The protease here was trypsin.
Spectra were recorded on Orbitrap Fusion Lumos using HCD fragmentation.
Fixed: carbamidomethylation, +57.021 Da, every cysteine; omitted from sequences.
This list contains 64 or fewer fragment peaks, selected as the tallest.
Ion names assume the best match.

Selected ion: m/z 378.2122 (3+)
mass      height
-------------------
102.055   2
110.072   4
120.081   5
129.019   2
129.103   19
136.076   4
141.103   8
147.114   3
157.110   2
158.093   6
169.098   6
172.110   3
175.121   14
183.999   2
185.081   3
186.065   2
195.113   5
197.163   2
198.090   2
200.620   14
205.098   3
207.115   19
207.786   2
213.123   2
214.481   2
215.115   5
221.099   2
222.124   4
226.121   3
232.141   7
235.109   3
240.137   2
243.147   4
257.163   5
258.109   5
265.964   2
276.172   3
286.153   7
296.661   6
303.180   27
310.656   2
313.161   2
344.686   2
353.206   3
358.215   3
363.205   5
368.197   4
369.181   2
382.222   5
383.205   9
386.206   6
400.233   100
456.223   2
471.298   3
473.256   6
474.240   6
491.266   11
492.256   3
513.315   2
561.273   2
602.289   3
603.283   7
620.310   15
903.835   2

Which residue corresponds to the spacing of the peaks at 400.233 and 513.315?
Taking the difference yields 113.082, in agreement with leucine or isoleucine (L/I), residue mass 113.084.

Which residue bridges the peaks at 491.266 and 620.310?
The residue matching the gap of 129.044 is glutamate (E), residue mass 129.043.

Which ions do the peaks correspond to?
102.055 -> imm E, 120.081 -> imm F, 141.103 -> internal PA-CO, 157.110 -> y1-H2O, 158.093 -> y1-NH3, 169.098 -> internal PA, 175.121 -> y1, 200.620 -> y4++, 207.115 -> a2, 215.115 -> y2-NH3, 226.121 -> internal PAG, 232.141 -> y2, 235.109 -> b2, 257.163 -> y5++, 258.109 -> internal QE, 276.172 -> internal FK, 286.153 -> y3-NH3, 303.180 -> y3, 310.656 -> b5++, 363.205 -> b3, 368.197 -> internal KQE-H2O, 382.222 -> y4-H2O, 383.205 -> y4-NH3, 386.206 -> internal KQE, 400.233 -> y4, 473.256 -> b4-H2O, 474.240 -> b4-NH3, 491.266 -> b4, 513.315 -> y5, 603.283 -> b5-NH3, 620.310 -> b5

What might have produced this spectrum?
1) SFKQEIPAGR: confident